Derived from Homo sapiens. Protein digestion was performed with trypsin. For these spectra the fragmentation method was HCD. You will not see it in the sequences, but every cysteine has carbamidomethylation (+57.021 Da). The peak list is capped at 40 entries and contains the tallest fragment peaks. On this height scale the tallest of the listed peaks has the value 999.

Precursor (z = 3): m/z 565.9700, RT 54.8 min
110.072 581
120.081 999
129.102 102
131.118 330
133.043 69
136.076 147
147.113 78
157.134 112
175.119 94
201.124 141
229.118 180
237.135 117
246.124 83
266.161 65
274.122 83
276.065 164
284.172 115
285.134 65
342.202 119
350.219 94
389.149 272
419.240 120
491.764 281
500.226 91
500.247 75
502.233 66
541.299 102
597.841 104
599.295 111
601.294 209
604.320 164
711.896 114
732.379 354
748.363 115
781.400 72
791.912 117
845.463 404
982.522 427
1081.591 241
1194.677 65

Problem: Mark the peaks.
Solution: Imm-F (120.081), Imm-H (110.072), y8 (982.522), y7 (845.463), y6 (732.379), y8 2+ (491.764), b3 (389.149), y9 (1081.591), internal DI (229.118), y5 (604.320), internal CD (276.065), internal DI-CO (201.124), y3 (419.240), internal DII (342.202), y13 2+ (791.912), internal VH (237.135), y12 2+ (711.896), y10 2+ (597.841), y9 2+ (541.299), y1 (175.119), internal IVH (350.219), a2 (246.124), b2 (274.122), Imm-C(cam) (133.043), b4 (502.233), y10 (1194.677)

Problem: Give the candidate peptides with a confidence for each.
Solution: {"LCDIIVHIQGQPFR": "99%"}

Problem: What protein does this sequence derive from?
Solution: Zinc finger and BTB domain-containing protein 34 (ZBTB34, Q8NCN2), residues 31 to 44.

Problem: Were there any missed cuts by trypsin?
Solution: No missed cleavages.

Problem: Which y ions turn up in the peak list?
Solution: y1, y3, y5, y6, y7, y8, y9, y10, y12 and y13.

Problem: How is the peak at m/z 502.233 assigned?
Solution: m/z 502.233 is labelled b4, which refers to the first 4 residues (LCDI), charge 1+.